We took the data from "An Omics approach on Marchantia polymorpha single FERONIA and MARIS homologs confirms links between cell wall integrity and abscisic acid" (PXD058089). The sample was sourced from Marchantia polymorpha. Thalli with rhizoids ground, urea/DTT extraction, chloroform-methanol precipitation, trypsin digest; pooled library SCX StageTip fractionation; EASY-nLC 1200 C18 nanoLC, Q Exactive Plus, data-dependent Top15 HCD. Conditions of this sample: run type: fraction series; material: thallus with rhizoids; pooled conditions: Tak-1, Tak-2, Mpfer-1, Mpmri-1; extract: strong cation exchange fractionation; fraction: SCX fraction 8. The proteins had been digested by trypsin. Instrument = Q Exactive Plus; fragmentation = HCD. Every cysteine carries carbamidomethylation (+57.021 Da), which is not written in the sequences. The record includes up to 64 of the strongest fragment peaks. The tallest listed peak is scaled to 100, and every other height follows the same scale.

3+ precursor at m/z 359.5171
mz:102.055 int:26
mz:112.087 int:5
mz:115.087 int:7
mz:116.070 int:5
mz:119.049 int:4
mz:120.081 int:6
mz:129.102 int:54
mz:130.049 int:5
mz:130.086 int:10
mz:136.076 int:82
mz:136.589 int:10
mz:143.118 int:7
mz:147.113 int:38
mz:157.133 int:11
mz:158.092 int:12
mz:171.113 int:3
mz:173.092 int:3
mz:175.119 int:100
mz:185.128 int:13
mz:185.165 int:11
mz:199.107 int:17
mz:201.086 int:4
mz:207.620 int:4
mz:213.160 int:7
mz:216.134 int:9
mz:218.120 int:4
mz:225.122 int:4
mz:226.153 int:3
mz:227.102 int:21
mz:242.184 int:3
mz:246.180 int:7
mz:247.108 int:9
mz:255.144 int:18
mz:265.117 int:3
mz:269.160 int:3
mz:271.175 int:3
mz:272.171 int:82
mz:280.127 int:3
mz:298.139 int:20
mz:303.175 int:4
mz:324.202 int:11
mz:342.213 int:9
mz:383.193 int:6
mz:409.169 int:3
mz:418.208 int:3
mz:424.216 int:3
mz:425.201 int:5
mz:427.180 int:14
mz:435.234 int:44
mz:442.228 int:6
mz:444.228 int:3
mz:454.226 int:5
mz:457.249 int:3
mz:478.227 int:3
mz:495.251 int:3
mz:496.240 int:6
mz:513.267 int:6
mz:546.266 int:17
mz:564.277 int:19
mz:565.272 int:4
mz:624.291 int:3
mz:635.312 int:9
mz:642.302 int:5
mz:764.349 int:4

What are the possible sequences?
1. SKPEAEYPR - high

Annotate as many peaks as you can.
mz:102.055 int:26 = immonium E
mz:112.087 int:5 = immonium R-NH3
mz:115.087 int:7 = none
mz:116.070 int:5 = none
mz:119.049 int:4 = none
mz:120.081 int:6 = none
mz:129.102 int:54 = none
mz:130.049 int:5 = none
mz:130.086 int:10 = none
mz:136.076 int:82 = immonium Y
mz:136.589 int:10 = y2(2+)
mz:143.118 int:7 = none
mz:147.113 int:38 = none
mz:157.133 int:11 = none
mz:158.092 int:12 = y1-NH3
mz:171.113 int:3 = none
mz:173.092 int:3 = int EA-CO
mz:175.119 int:100 = y1
mz:185.128 int:13 = none
mz:185.165 int:11 = none
mz:199.107 int:17 = b2-NH3
mz:201.086 int:4 = int EA
mz:207.620 int:4 = none
mz:213.160 int:7 = none
mz:216.134 int:9 = b2
mz:218.120 int:4 = y3(2+)
mz:225.122 int:4 = none
mz:226.153 int:3 = int KP
mz:227.102 int:21 = int PE
mz:242.184 int:3 = none
mz:246.180 int:7 = none
mz:247.108 int:9 = none
mz:255.144 int:18 = y2-NH3
mz:265.117 int:3 = none
mz:269.160 int:3 = none
mz:271.175 int:3 = none
mz:272.171 int:82 = y2
mz:280.127 int:3 = int PEA-H2O
mz:298.139 int:20 = int PEA
mz:303.175 int:4 = none
mz:324.202 int:11 = none
mz:342.213 int:9 = none
mz:383.193 int:6 = none
mz:409.169 int:3 = none
mz:418.208 int:3 = y3-NH3
mz:424.216 int:3 = b4-H2O
mz:425.201 int:5 = b4-NH3
mz:427.180 int:14 = int PEAE
mz:435.234 int:44 = y3
mz:442.228 int:6 = b4
mz:444.228 int:3 = none
mz:454.226 int:5 = none
mz:457.249 int:3 = none
mz:478.227 int:3 = none
mz:495.251 int:3 = y8(2+)
mz:496.240 int:6 = b5-NH3
mz:513.267 int:6 = b5
mz:546.266 int:17 = y4-H2O
mz:564.277 int:19 = y4
mz:565.272 int:4 = none
mz:624.291 int:3 = b6-H2O
mz:635.312 int:9 = y5
mz:642.302 int:5 = b6
mz:764.349 int:4 = y6